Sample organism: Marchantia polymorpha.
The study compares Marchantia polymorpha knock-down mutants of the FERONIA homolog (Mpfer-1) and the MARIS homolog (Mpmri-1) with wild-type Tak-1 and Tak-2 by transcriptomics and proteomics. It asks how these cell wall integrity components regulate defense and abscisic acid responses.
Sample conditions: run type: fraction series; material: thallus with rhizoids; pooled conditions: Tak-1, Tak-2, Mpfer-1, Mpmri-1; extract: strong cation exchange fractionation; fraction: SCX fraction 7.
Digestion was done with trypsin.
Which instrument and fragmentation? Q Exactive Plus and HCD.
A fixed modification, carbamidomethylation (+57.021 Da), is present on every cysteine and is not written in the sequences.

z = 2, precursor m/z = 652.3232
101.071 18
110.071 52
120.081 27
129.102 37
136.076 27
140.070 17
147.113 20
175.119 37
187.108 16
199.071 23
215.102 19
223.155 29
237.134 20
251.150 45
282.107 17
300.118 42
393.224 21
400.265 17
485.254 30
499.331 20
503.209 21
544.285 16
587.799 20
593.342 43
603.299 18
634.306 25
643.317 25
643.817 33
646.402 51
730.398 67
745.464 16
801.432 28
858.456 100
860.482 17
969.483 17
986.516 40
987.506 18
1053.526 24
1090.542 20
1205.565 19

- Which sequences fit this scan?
  * [Acetyl]-SSTQGAHSLAFR, 99%

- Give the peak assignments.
  - imm. Q, 101.071
- imm. H, 110.071
- imm. F, 120.081
- y1, 175.119
- b2-H2O, 199.071
- b3-H2O, 300.118
- y3, 393.224
- b5, 503.209
- y10++, 544.285
- y11++, 587.799
- y5, 593.342
- parent-H2O++, 643.317
- parent-H2O++ iso1, 643.817
- y6, 730.398
- y7, 801.432
- y8, 858.456
- y9-NH3, 969.483
- y9, 986.516

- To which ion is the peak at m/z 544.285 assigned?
  The ion y10++ accounts for m/z 544.285: the last 10 residues (TQGAHSLAFR), charge 2+.

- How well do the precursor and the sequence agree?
  The theoretical value, m/z 652.3231, yields a relative error of +0.1 ppm.

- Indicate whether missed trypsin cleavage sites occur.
  Missed cleavages: none.

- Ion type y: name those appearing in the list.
  y1, y3, y5, y6, y7, y8, y9, y10 and y11.